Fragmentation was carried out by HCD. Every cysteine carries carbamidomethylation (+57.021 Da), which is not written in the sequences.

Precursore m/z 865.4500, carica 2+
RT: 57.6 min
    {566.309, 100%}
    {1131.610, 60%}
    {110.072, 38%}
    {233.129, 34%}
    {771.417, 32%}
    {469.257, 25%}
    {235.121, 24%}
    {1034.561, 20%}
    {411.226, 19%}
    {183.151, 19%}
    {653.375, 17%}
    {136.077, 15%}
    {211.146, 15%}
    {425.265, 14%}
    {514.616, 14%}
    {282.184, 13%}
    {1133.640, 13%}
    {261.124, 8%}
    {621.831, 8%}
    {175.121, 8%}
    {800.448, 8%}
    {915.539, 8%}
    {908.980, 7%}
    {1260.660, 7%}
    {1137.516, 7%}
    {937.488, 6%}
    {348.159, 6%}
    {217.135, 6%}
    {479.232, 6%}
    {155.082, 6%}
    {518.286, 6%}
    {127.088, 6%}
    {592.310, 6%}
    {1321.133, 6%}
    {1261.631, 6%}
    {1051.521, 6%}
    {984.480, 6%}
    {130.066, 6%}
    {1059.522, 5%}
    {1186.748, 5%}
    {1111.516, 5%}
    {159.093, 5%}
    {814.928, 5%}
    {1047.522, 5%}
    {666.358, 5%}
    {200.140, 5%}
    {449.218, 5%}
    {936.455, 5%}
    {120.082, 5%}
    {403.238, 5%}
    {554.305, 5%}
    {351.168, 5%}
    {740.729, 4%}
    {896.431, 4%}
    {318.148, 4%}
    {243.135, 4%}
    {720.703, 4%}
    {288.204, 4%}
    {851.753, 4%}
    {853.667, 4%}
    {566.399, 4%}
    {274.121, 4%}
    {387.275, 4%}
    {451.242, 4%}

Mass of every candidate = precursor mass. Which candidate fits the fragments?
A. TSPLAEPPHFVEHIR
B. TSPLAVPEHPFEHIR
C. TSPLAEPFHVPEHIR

TSPLAEPPHFVEHIR, option A.

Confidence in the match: 90%
Ion assignments:
imm(H): 110.072
imm(F): 120.082
y1: 175.121
PL-CO internal: 183.151
PL internal: 211.146
PH internal: 235.121
PLA internal: 282.184
y2: 288.204
PLAE internal: 411.226
y3: 425.265
y7^2: 469.257
y4: 554.305
y9^2: 566.309
y10-H2O^2: 621.831
y5: 653.375
y11^2: 666.358
y13^2: 771.417
y6: 800.448
y14^2: 814.928
y7: 937.488
y8: 1034.561
b10-H2O: 1059.522
y9: 1131.610
y10: 1260.660